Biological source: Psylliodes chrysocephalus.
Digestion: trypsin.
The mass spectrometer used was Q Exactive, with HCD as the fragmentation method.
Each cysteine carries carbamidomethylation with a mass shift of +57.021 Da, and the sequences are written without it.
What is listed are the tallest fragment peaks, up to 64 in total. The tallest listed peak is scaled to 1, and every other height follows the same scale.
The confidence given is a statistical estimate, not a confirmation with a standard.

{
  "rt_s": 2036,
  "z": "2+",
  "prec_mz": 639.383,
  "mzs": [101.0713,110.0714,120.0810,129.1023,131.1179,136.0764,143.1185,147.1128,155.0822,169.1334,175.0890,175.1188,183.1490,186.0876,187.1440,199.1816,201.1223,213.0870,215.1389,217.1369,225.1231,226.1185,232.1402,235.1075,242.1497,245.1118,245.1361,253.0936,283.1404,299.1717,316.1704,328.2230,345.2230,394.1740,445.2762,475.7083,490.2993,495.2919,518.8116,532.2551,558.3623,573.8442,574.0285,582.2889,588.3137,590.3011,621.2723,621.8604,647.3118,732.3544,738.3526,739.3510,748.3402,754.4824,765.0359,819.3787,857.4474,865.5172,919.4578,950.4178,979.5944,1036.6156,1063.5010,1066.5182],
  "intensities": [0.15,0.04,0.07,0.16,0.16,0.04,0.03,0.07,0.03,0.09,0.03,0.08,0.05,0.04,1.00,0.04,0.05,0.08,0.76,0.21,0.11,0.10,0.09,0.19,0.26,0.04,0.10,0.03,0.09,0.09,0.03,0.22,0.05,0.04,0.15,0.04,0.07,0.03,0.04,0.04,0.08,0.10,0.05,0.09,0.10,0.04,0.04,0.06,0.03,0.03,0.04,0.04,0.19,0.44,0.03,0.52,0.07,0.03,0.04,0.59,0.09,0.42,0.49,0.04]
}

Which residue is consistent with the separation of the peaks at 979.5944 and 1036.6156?
For a gap of 57.0212, the match is glycine (G), with residue mass 57.0215.

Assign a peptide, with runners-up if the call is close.
IQGPQPVIGQIK - 99%

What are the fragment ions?
Q immonium = 101.0713, y1-H2O = 129.1023, y1 = 147.1128, b2-NH3 = 225.1231, b2 = 242.1497, internal QGP = 283.1404, b3 = 299.1717, y4 = 445.2762, y9^2+ = 490.2993, internal PVIGQ = 495.2919, y10^2+ = 518.8116, y5 = 558.3623, y7 = 754.4824, y8-NH3 = 865.5172, y9 = 979.5944, y10 = 1036.6156
Probable second peptide in the scan: TIIMACNEIGR, charge 2, m/z 639.33; its peaks: y1 = 175.1188, b2 = 215.1389, y2 = 232.1402, b3 = 328.2230, y3 = 345.2230, y5 = 588.3137, y6 = 748.3402, y7 = 819.3787, y8 = 950.4178, y9 = 1063.5010